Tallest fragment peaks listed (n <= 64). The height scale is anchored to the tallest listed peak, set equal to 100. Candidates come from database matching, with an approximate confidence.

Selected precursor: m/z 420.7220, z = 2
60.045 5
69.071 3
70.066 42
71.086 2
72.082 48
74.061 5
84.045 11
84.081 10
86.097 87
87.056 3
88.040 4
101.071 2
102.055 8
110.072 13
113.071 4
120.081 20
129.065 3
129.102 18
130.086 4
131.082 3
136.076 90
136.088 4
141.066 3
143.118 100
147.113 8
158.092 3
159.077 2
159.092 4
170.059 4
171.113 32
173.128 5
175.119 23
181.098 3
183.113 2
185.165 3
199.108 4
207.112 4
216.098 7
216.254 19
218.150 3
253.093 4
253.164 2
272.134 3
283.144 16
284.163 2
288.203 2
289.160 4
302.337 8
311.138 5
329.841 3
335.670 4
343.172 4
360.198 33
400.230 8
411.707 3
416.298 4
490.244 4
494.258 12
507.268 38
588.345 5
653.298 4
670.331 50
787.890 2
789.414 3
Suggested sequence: AVYFANR 0.99
Chemical formula: C39H57N11O10 | Bonds covered: 5 of 6 | Source protein: Small glutamine-rich tetratricopeptide repeat-containing protein (QR46_4414, A0A132NNF6) | Location: 111-117 | Neutral mass: 839.429 Da | Residues whose order the peaks leave open: A1-V2
Ion assignments:
m/z 72.082: imm(V)
m/z 87.056: imm(N)
m/z 120.081: imm(F)
m/z 136.076: imm(Y)
m/z 143.118: a2+
m/z 158.092: y1-NH3+
m/z 171.113: b2+
m/z 175.119: y1+
m/z 272.134: y2-NH3+
m/z 283.144: int YF-CO
m/z 289.160: y2+
m/z 311.138: int YF
m/z 335.670: y5++
m/z 343.172: y3-NH3+
m/z 360.198: y3+
m/z 490.244: y4-NH3+
m/z 507.268: y4+
m/z 653.298: y5-NH3+
m/z 670.331: y5+

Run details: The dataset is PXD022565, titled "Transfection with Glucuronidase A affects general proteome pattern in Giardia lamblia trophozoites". The material is from Giardia duodenalis assemblage B. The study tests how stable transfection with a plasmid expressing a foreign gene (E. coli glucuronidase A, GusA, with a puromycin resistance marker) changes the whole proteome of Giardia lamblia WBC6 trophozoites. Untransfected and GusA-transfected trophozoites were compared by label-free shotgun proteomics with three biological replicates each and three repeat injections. Experimental condition: strain: WBC6; material: trophozoites; genotype: wild type (untransfected); medium: modified TYI-S-33. Enzymatic digestion was performed using trypsin. Fragmentation by HCD; spectra measured on Q Exactive HF.